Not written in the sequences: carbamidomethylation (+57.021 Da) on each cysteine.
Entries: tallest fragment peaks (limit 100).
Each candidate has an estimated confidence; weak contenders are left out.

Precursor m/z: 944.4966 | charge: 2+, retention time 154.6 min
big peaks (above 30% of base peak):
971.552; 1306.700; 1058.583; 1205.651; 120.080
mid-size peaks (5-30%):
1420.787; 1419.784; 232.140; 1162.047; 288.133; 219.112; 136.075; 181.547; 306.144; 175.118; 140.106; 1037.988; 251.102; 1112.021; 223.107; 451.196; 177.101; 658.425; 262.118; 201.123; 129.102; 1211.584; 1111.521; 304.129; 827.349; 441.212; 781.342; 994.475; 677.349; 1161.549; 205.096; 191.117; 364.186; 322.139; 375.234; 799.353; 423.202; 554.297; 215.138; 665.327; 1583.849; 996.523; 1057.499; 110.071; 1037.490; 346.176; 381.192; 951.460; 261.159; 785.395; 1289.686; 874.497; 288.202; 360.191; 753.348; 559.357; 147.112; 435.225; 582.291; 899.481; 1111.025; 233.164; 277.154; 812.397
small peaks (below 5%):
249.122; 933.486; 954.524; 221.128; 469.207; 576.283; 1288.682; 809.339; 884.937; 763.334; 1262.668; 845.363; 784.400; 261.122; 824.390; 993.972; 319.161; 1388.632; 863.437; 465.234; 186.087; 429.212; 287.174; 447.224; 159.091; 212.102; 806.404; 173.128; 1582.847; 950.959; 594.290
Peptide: FASYLTFSPSEVK(+56.03)SLR (high, 90%)
Molecular formula: C88H134N20O26
Calculated monoisotopic mass: 1886.9778 Da
Share of listed intensity explained: 65%
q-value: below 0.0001
Organism: Homo sapiens
Residues the ladder does not order: F1-A2, S10-E11
Fragment annotation: F immonium (120.080); Y immonium (136.075); int(SL-CO) (173.128); y1 (175.118); a2 (191.117); int(SL) (201.123); int(LT) (215.138); b2 (219.112); int(TF-CO) (221.128); int(SY-CO) (223.107); int(TF) (249.122); int(SY) (251.102); int(YL) (277.154); b3-H2O (288.133); y2 (288.202); int(ASY-H2O) (304.129); b3 (306.144); int(ASY) (322.139); int(SYL-H2O) (346.176); int(SYL) (364.186); y3 (375.234); int(ASYL) (435.225); a4 (441.212); b4-H2O (451.196); int(SYLT) (465.234); b4 (469.207); a5 (554.297); y4 (559.357); b5 (582.291); y5 (658.425); b6-H2O (665.327); b7-H2O (812.397); y7 (874.497); y8-NH3 (954.524); y8 (971.552); y9 (1058.583); y10 (1205.651); y11-H2O (1288.682); y11-H2O isotope (1289.686); y11 (1306.700); y12 (1419.784); y12 isotope (1420.787); y13 (1582.847); y13 isotope (1583.849)

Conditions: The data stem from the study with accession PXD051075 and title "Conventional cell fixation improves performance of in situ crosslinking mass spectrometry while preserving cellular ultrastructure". Organisms in this study: Escherichia coli and Homo sapiens. Conditions of this sample: strain: A549; material: cells; treatment: 4% formaldehyde fixation; dose: 1 mM labeling reagent; time: 30 min labeling; medium: Ham's F-12K with 10% FBS. Digested with trypsin. Instrument = Orbitrap Eclipse; fragmentation = HCD.